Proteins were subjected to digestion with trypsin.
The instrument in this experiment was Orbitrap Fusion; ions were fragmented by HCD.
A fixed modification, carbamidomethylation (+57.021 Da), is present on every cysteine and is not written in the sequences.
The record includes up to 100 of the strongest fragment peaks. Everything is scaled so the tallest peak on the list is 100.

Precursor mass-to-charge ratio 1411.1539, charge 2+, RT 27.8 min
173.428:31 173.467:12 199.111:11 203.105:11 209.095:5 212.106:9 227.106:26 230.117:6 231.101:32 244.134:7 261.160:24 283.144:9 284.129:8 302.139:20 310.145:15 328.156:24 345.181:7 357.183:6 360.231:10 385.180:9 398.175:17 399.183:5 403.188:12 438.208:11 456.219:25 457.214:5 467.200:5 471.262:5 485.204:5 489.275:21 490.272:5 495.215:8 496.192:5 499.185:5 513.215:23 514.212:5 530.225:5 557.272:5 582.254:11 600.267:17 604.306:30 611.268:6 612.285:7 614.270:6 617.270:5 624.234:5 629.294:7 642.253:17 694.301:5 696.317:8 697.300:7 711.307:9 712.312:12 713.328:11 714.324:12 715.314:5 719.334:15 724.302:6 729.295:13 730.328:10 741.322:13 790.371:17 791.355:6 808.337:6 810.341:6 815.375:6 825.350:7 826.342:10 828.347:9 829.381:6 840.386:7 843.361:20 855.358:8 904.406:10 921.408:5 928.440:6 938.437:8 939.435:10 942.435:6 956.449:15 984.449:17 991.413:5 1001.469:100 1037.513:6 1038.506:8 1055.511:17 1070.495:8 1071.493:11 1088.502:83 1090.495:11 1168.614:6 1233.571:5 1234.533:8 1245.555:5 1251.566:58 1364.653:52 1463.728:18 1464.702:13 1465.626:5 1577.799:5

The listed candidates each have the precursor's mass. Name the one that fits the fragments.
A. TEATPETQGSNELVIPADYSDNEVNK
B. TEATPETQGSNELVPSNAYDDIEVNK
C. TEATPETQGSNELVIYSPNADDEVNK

Option C.

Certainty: 0.99
Matched peaks: 199.11 internal-TP, 203.11 a2+, 209.10 internal-PE-H2O, 212.11 internal-PN, 227.11 internal-PE, 230.12 internal-TQ, 231.10 b2+, 244.13 y2-NH3+, 261.16 y2+, 283.14 internal-PNA, 284.13 b3-H2O+, 302.14 b3+, 310.15 internal-TPE-H2O, 328.16 internal-TPE, 357.18 internal-NEL, 360.23 y3+, 385.18 b4-H2O+, 398.18 internal-PNAD, 403.19 b4+, 456.22 internal-PETQ, 471.26 y4-H2O+, 489.28 y4+, 604.31 y5+, 629.29 b6+, 719.33 y6+, 730.33 b7+, 790.37 y7+, 840.39 b8-H2O+, 904.41 y8+, 984.45 b10-H2O+, 1001.47 y9+, 1037.51 y19-H2O++, 1070.50 y10-H2O+, 1088.50 y10+, 1234.53 y11-NH3+, 1245.56 b12+, 1251.57 y11+, 1364.65 y12+, 1463.73 y13+